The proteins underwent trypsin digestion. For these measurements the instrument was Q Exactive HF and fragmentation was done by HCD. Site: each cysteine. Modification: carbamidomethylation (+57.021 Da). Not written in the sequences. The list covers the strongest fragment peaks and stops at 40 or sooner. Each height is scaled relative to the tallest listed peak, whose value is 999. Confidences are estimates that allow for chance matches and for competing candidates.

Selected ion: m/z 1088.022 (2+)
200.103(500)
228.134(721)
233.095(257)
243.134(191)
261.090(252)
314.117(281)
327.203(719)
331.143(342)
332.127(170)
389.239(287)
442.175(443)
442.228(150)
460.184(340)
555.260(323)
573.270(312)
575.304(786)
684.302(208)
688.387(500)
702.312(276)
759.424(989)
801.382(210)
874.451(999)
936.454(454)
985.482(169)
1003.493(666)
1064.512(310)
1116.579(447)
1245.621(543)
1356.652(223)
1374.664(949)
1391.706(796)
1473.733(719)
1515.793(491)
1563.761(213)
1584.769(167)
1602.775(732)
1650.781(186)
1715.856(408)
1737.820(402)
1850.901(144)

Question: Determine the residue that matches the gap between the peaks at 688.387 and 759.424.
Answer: Gap: 71.037 | Match: alanine (A) | Residue mass: 71.037

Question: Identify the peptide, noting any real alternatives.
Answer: EMAQLEVEELEN(+0.98)AIGELEK [secure]

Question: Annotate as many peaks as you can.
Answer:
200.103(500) int AQ
228.134(721) unknown
233.095(257) a2
243.134(191) int LE
261.090(252) b2
314.117(281) b3-H2O
327.203(719) unknown
331.143(342) int MAQ
332.127(170) b3
389.239(287) y3
442.175(443) b4-H2O
442.228(150) int AQLE
460.184(340) b4
555.260(323) b5-H2O
573.270(312) b5
575.304(786) y5
684.302(208) b6-H2O
688.387(500) y6
702.312(276) b6
759.424(989) y7
801.382(210) b7
874.451(999) y8
936.454(454) unknown
985.482(169) y9-H2O
1003.493(666) y9
1064.512(310) unknown
1116.579(447) y10
1245.621(543) y11
1356.652(223) y12-H2O
1374.664(949) y12
1391.706(796) unknown
1473.733(719) y13
1515.793(491) unknown
1563.761(213) unknown
1584.769(167) y14-H2O
1602.775(732) y14
1650.781(186) unknown
1715.856(408) y15
1737.820(402) unknown
1850.901(144) unknown

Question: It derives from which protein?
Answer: Peptide chain release factor 1 (prfA, P74707), residues 81 to 99.